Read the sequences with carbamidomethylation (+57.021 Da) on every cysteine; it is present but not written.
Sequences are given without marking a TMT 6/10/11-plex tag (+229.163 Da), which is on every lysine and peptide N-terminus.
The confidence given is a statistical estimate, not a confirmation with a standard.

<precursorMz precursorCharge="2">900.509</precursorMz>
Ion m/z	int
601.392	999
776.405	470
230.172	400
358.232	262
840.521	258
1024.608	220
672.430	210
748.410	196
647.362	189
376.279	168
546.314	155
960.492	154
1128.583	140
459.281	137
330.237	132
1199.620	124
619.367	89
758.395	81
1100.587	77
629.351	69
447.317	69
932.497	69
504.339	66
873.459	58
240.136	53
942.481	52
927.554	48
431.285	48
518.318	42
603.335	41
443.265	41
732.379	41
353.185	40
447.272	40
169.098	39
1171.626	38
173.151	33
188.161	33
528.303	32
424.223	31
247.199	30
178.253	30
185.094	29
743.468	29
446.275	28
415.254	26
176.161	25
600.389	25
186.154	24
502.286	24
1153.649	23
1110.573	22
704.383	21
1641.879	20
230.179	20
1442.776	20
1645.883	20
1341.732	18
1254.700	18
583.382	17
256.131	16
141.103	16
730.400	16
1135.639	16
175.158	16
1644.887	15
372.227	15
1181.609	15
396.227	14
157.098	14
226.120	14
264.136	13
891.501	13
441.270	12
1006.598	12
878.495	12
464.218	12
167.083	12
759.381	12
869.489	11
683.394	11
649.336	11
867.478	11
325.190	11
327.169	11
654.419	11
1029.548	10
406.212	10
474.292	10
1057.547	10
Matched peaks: y_1 at 376.279 | y_2 at 447.317 | y_3 at 504.339 | y_4 at 601.392 | y_5 at 672.430 | y_6 at 743.468 | y_7 at 840.521 | y_8 at 927.554 | y_9 at 1024.608 | y_10 at 1153.649 | y_11 at 1254.700 | y_12 at 1341.732 | y_13 at 1442.776 | b_1 at 358.232 | b_2 at 459.281 | b_3 at 546.314 | b_4 at 647.362 | b_5 at 776.405 | b_6 at 873.459 | b_7 at 960.492 | b_8 at 1057.547 | b_9 at 1128.583 | b_10 at 1199.620 | y_4-H2O at 583.382 | y_9-H2O at 1006.598 | y_10-H2O at 1135.639 | b_2-H2O at 441.270 | b_3-H2O at 528.303 | b_4-H2O at 629.351 | b_5-H2O at 758.395 | b_5-NH3 at 759.381 | b_7-H2O at 942.481 | b_9-H2O at 1110.573 | b_10-H2O at 1181.609 | a_1 at 330.237 | a_2 at 431.285 | a_3 at 518.318 | a_4 at 619.367 | a_5 at 748.410 | a_7 at 932.497 | a_8 at 1029.548 | a_9 at 1100.587 | a_10 at 1171.626 | parent-H2O++ at 891.501 | int. PA-CO at 141.103 | int. PS-CO at 157.098 | int. PS-H2O at 167.083 | int. PA at 169.098 | int. PS at 185.094 | int. APG at 226.120 | int. PAA at 240.136 | int. SPA at 256.131 | int. SPAA at 327.169 | int. PSPA at 353.185 | int. PSPAA at 424.223 | intact tag at 230.172
Peptide candidates:
1. QTSTEPSPAAPGAK (prob. 99%)
PTMs: only the fixed ones; Formula: C72[13C]8H132N18[15N]2O26; Share of listed intensity explained: 89%; Bonds covered: 13 of 13; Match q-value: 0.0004; Protein: Electron transfer flavoprotein alpha/beta-subunit (Dhaf_2775, B8FX80); Residues: 68-81; Organism: Desulfitobacterium hafniense; Observed mass: 1799.003 Da; Order not shown by the fragments: none

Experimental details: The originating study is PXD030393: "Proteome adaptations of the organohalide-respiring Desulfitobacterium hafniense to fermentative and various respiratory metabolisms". Taxon: Desulfitobacterium hafniense DCB-2. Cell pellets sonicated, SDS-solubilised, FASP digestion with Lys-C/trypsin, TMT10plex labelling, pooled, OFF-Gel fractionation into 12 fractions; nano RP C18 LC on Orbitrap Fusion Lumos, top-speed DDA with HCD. Sample details: strain: DCB-2; material: cells; extract: OFF-Gel peptide fraction; fraction: 06. The protein sample was treated with trypsin for digestion. Acquisition: HCD on Orbitrap Fusion Lumos.